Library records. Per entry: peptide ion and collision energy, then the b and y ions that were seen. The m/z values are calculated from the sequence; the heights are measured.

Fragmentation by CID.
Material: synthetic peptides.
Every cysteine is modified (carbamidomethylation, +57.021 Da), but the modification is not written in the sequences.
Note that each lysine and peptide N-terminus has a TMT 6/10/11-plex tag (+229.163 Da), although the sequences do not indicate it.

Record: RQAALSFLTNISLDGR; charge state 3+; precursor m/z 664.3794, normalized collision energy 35
Mz 232.140 Int 25 y(2);
Mz 347.167 Int 4 y(3);
Mz 385.248 Int 4 b(5)(2+);
Mz 428.764 Int 12 b(6)(2+);
Mz 460.251 Int 6 y(4);
Mz 494.775 Int 2 y(9)(2+);
Mz 502.298 Int 19 b(7)(2+);
Mz 547.283 Int 27 y(5);
Mz 558.840 Int 38 b(8)(2+);
Mz 568.309 Int 10 y(10)(2+);
Mz 609.364 Int 21 b(9)(2+);
Mz 611.825 Int 4 y(11)(2+);
Mz 656.404 Int 6 b(4);
Mz 666.385 Int 6 b(10)(2+);
Mz 722.927 Int 17 b(11)(2+);
Mz 766.443 Int 10 b(12)(2+);
Mz 769.488 Int 6 b(5);
Mz 774.410 Int 21 y(7);
Mz 803.433 Int 4 y(15)(2+);
Mz 822.985 Int 4 b(13)(2+);
Mz 856.520 Int 6 b(6);
Mz 875.458 Int 29 y(8);
Mz 880.499 Int 100 b(14)(2+);
Mz 909.010 Int 6 b(15)(2+);
Mz 988.542 Int 8 y(9);
Mz 1003.589 Int 6 b(7);
Mz 1116.673 Int 4 b(8);
Mz 1135.611 Int 2 y(10)

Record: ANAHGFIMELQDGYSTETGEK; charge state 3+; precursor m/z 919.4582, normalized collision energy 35
Mz 340.688 Int 8 b(5)(2+);
Mz 376.276 Int 54 y(1);
Mz 414.222 Int 8 b(6)(2+);
Mz 447.243 Int 8 y(6)(2+);
Mz 470.764 Int 17 b(7)(2+);
Mz 505.318 Int 17 y(2);
Mz 536.284 Int 4 b(8)(2+);
Mz 562.340 Int 25 y(3);
Mz 600.805 Int 21 b(9)(2+);
Mz 623.346 Int 17 b(4);
Mz 657.347 Int 50 b(10)(2+);
Mz 658.314 Int 4 y(10)(2+);
Mz 663.387 Int 33 y(4);
Mz 721.377 Int 29 b(11)(2+);
Mz 722.344 Int 12 y(11)(2+);
Mz 778.890 Int 67 b(12)(2+);
Mz 792.430 Int 25 y(5);
Mz 807.401 Int 54 b(13)(2+);
Mz 827.436 Int 21 b(6);
Mz 843.407 Int 100 y(13)(2+);
Mz 888.932 Int 50 b(14)(2+);
Mz 893.478 Int 42 y(6);
Mz 908.927 Int 12 y(14)(2+);
Mz 932.448 Int 8 b(15)(2+);
Mz 940.520 Int 12 b(7);
Mz 965.469 Int 8 y(15)(2+);
Mz 980.510 Int 50 y(7);
Mz 982.972 Int 8 b(16)(2+);
Mz 1047.494 Int 29 b(17)(2+);
Mz 1067.514 Int 17 y(17)(2+);
Mz 1071.561 Int 12 b(8);
Mz 1098.017 Int 25 b(18)(2+);
Mz 1126.528 Int 17 b(19)(2+);
Mz 1143.573 Int 17 y(8);
Mz 1191.049 Int 29 b(20)(2+);
Mz 1200.595 Int 33 y(9);
Mz 1313.687 Int 8 b(10);
Mz 1315.621 Int 21 y(10);
Mz 1443.680 Int 8 y(11);
Mz 1556.764 Int 4 y(12)

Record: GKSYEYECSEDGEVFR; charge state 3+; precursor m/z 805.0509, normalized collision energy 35
Mz 322.187 Int 3 y(2);
Mz 366.244 Int 3 b(3)(2+);
Mz 421.256 Int 9 y(3);
Mz 447.776 Int 3 b(4)(2+);
Mz 512.297 Int 33 b(5)(2+);
Mz 593.829 Int 13 b(6)(2+);
Mz 607.320 Int 59 y(5);
Mz 644.450 Int 8 b(2);
Mz 658.350 Int 24 b(7)(2+);
Mz 695.783 Int 1 y(11)(2+);
Mz 722.347 Int 11 y(6);
Mz 731.482 Int 1 b(3);
Mz 738.366 Int 13 b(8)(2+);
Mz 760.304 Int 2 y(12)(2+);
Mz 781.882 Int 7 b(9)(2+);
Mz 846.403 Int 17 b(10)(2+);
Mz 851.389 Int 5 y(7);
Mz 894.545 Int 2 b(4);
Mz 903.916 Int 100 b(11)(2+);
Mz 932.427 Int 7 b(12)(2+);
Mz 938.421 Int 9 y(8);
Mz 996.948 Int 36 b(13)(2+);
Mz 1023.588 Int 4 b(5);
Mz 1046.483 Int 9 b(14)(2+);
Mz 1098.452 Int 11 y(9);
Mz 1120.017 Int 13 b(15)(2+);
Mz 1186.651 Int 1 b(6);
Mz 1227.495 Int 5 y(10);
Mz 1315.693 Int 2 b(7);
Mz 1390.558 Int 7 y(11);
Mz 1519.601 Int 2 y(12)

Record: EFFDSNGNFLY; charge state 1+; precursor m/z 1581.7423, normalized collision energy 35
Mz 506.281 Int 4 b(2);
Mz 653.350 Int 8 b(3);
Mz 768.377 Int 62 b(4);
Mz 855.409 Int 7 b(5);
Mz 969.452 Int 14 b(6);
Mz 1026.473 Int 8 b(7);
Mz 1140.516 Int 34 b(8);
Mz 1223.537 Int 2 y(10);
Mz 1287.584 Int 70 b(9);
Mz 1400.668 Int 100 b(10)

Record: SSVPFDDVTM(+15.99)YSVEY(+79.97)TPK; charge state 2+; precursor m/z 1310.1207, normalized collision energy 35
Mz 376.276 Int 32 y(1);
Mz 404.234 Int 11 b(2);
Mz 473.328 Int 61 y(2);
Mz 503.303 Int 54 b(3);
Mz 574.376 Int 15 y(3);
Mz 600.355 Int 2 b(4);
Mz 721.827 Int 3 y(9)(2+);
Mz 747.424 Int 10 b(5);
Mz 772.351 Int 4 y(10)(2+);
Mz 817.406 Int 34 y(4);
Mz 821.885 Int 4 y(11)(2+);
Mz 862.451 Int 100 b(6);
Mz 879.399 Int 5 y(12)(2+);
Mz 946.448 Int 8 y(5);
Mz 977.478 Int 79 b(7);
Mz 1010.447 Int 8 y(14)(2+);
Mz 1045.517 Int 26 y(6);
Mz 1058.973 Int 11 y(15)(2+);
Mz 1076.546 Int 34 b(8);
Mz 1108.507 Int 5 y(16)(2+);
Mz 1132.549 Int 44 y(7);
Mz 1152.023 Int 19 y(17)(2+);
Mz 1177.594 Int 21 b(9);
Mz 1295.612 Int 14 y(8);
Mz 1324.629 Int 11 b(10);
Mz 1442.648 Int 9 y(9);
Mz 1487.693 Int 21 b(11);
Mz 1543.695 Int 22 y(10);
Mz 1574.725 Int 9 b(12);
Mz 1642.764 Int 28 y(11);
Mz 1673.793 Int 16 b(13);
Mz 1757.791 Int 45 y(12);
Mz 1802.836 Int 19 b(14);
Mz 1872.818 Int 8 y(13)

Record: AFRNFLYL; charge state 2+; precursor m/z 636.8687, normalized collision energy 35
Mz 295.165 Int 8 y(2);
Mz 301.207 Int 3 b(1);
Mz 359.714 Int 6 b(4)(2+);
Mz 433.248 Int 11 b(5)(2+);
Mz 448.276 Int 2 b(2);
Mz 486.769 Int 2 y(7)(2+);
Mz 489.790 Int 42 b(6)(2+);
Mz 555.318 Int 1 y(4);
Mz 571.321 Int 100 b(7)(2+);
Mz 604.377 Int 6 b(3);
Mz 718.420 Int 1 b(4);
Mz 825.462 Int 1 y(6);
Mz 865.488 Int 4 b(5);
Mz 972.530 Int 6 y(7);
Mz 978.572 Int 16 b(6);
Mz 1141.636 Int 2 b(7)

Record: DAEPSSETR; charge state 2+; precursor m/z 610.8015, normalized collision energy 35
Mz 175.119 Int 2 y(1);
Mz 276.167 Int 61 y(2);
Mz 345.197 Int 29 b(1);
Mz 403.188 Int 1 y(7)(2+);
Mz 416.234 Int 10 b(2);
Mz 492.241 Int 2 y(4);
Mz 545.277 Int 100 b(3);
Mz 579.273 Int 47 y(5);
Mz 642.330 Int 4 b(4);
Mz 676.326 Int 78 y(6);
Mz 729.362 Int 13 b(5);
Mz 805.369 Int 5 y(7);
Mz 816.394 Int 9 b(6);
Mz 876.406 Int 35 y(8);
Mz 945.436 Int 89 b(7);
Mz 1046.484 Int 10 b(8)

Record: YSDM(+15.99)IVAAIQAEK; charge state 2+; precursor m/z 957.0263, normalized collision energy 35
Mz 376.276 Int 35 y(1);
Mz 393.234 Int 10 b(1);
Mz 480.266 Int 6 b(2);
Mz 505.318 Int 17 y(2);
Mz 529.824 Int 2 y(8)(2+);
Mz 576.355 Int 22 y(3);
Mz 586.366 Int 4 y(9)(2+);
Mz 595.292 Int 100 b(3);
Mz 704.414 Int 41 y(4);
Mz 717.397 Int 1 y(11)(2+);
Mz 742.328 Int 13 b(4);
Mz 760.913 Int 3 y(12)(2+);
Mz 817.498 Int 30 y(5);
Mz 855.412 Int 30 b(5);
Mz 888.535 Int 35 y(6);
Mz 959.572 Int 7 y(7);
Mz 1025.517 Int 19 b(7);
Mz 1058.641 Int 30 y(8);
Mz 1096.555 Int 20 b(8);
Mz 1171.725 Int 6 y(9);
Mz 1209.639 Int 23 b(9);
Mz 1318.760 Int 38 y(10);
Mz 1337.697 Int 13 b(10);
Mz 1408.734 Int 5 b(11);
Mz 1433.787 Int 3 y(11);
Mz 1520.819 Int 9 y(12);
Mz 1537.777 Int 11 b(12)